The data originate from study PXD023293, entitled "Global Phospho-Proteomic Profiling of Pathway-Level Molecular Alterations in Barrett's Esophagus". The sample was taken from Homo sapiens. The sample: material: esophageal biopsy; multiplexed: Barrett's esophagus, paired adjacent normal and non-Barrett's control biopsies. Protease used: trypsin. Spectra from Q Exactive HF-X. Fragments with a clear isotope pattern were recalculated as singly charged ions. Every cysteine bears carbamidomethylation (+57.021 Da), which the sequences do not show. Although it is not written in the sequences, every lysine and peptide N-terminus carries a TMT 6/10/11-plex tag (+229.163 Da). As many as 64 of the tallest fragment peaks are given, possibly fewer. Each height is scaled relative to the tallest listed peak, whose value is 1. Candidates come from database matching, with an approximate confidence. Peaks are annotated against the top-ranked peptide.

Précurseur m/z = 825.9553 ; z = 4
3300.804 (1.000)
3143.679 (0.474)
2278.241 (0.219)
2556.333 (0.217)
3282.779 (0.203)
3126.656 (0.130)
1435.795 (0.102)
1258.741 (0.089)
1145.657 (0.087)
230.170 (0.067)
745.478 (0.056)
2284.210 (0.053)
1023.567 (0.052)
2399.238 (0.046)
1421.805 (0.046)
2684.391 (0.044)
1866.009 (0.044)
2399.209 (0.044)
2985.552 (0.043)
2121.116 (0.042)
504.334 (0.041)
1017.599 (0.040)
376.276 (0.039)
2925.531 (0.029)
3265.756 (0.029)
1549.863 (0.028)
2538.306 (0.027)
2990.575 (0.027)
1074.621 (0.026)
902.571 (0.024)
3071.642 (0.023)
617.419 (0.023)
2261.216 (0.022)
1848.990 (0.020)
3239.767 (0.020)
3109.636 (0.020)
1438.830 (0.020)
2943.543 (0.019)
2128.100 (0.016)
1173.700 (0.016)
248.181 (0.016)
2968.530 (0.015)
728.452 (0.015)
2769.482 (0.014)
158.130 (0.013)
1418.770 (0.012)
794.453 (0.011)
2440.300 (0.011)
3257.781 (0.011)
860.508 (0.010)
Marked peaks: intact tag = 230.170, y1 = 376.276, y2 = 504.334, y3 = 617.419, y4-NH3 = 728.452, y4 = 745.478, y5 = 860.508, b4 = 902.571, b5 = 1017.599, y6 = 1023.567, b6 = 1173.700, b8-NH3 = 1418.770, b8 = 1435.795, y11-NH3 = 1848.990, y11 = 1866.009, y13 = 2128.100, b13-NH3 = 2261.216, b13 = 2278.241, y14 = 2284.210, y15 = 2399.238, b15-H2O = 2538.306, b15 = 2556.333, b16 = 2684.391, b18 = 2925.531, precursor = 3300.804
Peptide: KSVEDRFDQQKNDYDQLQK
Assignment confidence: 99%
Lower-ranked matches: none
PTMs: only the fixed ones
Molecular formula: C133[13C]16H238N34[15N]4O45
Calculated monoisotopic mass: 3299.7921 Da
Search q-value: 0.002
From protein: Desmoplakin (DSP, P15924)
Protein positions: 1126-1144